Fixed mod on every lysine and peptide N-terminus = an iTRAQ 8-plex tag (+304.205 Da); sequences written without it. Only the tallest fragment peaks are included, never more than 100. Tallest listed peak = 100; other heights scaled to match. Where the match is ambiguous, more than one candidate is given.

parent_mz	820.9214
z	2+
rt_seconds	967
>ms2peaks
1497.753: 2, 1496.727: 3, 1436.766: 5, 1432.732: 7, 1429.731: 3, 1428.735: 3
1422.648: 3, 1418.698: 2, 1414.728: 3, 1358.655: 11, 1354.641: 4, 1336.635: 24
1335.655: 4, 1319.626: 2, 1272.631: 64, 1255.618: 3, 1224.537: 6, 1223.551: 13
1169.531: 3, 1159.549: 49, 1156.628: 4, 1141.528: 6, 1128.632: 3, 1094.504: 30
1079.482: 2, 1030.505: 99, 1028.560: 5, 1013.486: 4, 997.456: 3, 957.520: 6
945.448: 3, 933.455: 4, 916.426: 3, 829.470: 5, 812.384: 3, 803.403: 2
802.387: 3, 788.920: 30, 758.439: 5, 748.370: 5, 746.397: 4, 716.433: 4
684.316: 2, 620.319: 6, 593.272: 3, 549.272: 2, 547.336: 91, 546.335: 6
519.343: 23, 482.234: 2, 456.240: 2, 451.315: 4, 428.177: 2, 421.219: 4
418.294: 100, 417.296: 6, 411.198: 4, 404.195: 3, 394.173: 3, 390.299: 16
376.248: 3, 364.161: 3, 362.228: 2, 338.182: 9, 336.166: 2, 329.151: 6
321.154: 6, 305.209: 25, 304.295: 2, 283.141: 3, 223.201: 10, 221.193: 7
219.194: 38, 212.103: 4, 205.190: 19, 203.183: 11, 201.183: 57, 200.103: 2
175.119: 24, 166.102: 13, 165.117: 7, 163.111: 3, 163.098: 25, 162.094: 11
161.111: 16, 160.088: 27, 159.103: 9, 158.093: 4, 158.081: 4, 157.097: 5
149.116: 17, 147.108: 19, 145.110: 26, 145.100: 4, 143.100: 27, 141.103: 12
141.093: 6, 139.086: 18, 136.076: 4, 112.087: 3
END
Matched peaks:
* 175.119 = y(1)
* 338.182 = y(2)
* 684.316 = y(5)
* 812.384 = y(6)
* 997.456 = y(8)
* 1094.504 = y(9)
* 1223.551 = y(10)
* 418.294 = b(1)
* 547.336 = b(2)
* 758.439 = b(4)
* 829.470 = b(5)
* 957.520 = b(6)
* 1028.560 = b(7)
* 1156.628 = b(8)
* 158.093 = y(1)-NH3
* 321.154 = y(2)-NH3
* 421.219 = y(3)-CH4SO
* 620.319 = y(5)-CH4SO
* 748.370 = y(6)-CH4SO
* 933.455 = y(8)-CH4SO
* 1030.505 = y(9)-CH4SO
* 1159.549 = y(10)-CH4SO
* 390.299 = a(1)
* 519.343 = a(2)
* 1128.632 = a(8)
* 788.920 = precursor-CH4SO²⁺
* 283.141 = int PNA
* 411.198 = int PNAQ
* 482.234 = int PNAQA
* 112.087 = immonium R-NH3
* 136.076 = immonium Y
Candidate peptides:
- LEPNAQAQM[Oxidation]YR (0.99)
Chemical formula: C63[13C]7H113N20[15N]O22S | Error: -0.8 ppm | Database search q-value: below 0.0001 | Precursor neutral mass: 1639.828 Da | Order not fixed by the main ion series: none

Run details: Material from Acanthochromis polyacanthus was analysed. Sample details: material: whole brain; time: juvenile, 5 weeks old; extract: protein, tryptic peptides, SCX fractionated; mixed channels: control and elevated CO2 (short-term, long-term, inter-generational) for sensitive and tolerant parental phenotypes. Enzyme used for proteolysis: trypsin. Data were collected on Q Exactive HF.